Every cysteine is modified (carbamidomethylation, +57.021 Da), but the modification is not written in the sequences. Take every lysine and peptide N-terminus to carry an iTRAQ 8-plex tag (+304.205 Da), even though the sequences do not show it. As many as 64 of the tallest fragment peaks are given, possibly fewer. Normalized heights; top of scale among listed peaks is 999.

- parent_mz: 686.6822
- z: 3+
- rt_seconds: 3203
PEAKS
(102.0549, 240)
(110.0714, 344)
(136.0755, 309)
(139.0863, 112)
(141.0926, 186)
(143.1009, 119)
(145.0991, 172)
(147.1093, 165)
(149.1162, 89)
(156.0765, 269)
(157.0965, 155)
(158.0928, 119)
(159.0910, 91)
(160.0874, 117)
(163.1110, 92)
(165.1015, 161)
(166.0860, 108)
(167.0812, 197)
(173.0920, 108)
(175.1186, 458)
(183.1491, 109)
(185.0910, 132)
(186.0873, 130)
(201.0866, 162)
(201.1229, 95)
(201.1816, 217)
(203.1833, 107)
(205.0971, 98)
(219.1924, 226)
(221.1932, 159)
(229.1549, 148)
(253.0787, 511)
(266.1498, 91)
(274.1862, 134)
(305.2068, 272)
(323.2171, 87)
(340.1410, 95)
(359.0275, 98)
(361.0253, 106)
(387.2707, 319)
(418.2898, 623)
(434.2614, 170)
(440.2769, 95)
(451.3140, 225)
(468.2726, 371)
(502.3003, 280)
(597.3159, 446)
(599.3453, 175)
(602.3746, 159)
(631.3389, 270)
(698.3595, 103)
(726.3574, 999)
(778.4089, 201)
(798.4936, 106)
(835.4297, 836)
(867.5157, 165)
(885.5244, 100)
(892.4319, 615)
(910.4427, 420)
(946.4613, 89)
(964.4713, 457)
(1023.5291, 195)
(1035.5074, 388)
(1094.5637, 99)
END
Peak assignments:
m/z 175.1186: y1
m/z 274.1862: y2
m/z 387.2707: y3
m/z 502.3003: y4
m/z 631.3389: y5
m/z 778.4089: y6
m/z 835.4297: y7
m/z 964.4713: y8
m/z 1035.5074: y9
m/z 468.2726: b1
m/z 597.3159: b2
m/z 726.3574: b3
m/z 910.4427: b5
m/z 1023.5291: b6
m/z 1094.5637: b7
m/z 158.0928: y1-NH3
m/z 946.4613: y8-H2O
m/z 892.4319: b5-H2O
m/z 440.2769: a1
m/z 698.3595: a3
m/z 157.0965: internal-PS-CO
m/z 167.0812: internal-PS-H2O
m/z 173.0920: internal-AE-CO
m/z 185.0910: internal-PS
m/z 201.0866: internal-AE
m/z 201.1229: internal-SL
m/z 205.0971: internal-GF
m/z 102.0549: E immonium
m/z 136.0755: Y immonium
First choice: YEEPSLAEGFEDIVR
Chance of being right: 0.99
Formula: C85[13C]7H140N21[15N]O31; Cleavages seen: 13 of 14; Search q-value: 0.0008; Source protein: Bifunctional polynucleotide phosphatase/kinase (C7M84_015029, A0A3R7LYR5); Precursor neutral mass: 2057.025 Da; Order taken from the database: P4-S5

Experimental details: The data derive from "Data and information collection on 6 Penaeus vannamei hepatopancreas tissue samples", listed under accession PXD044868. Taxon: Penaeus vannamei. Sample conditions: material: hepatopancreas; treatment: white spot syndrome virus infection; time: 12 h post infection. The protease here was trypsin. Mass spectrometer used: Q Exactive HF.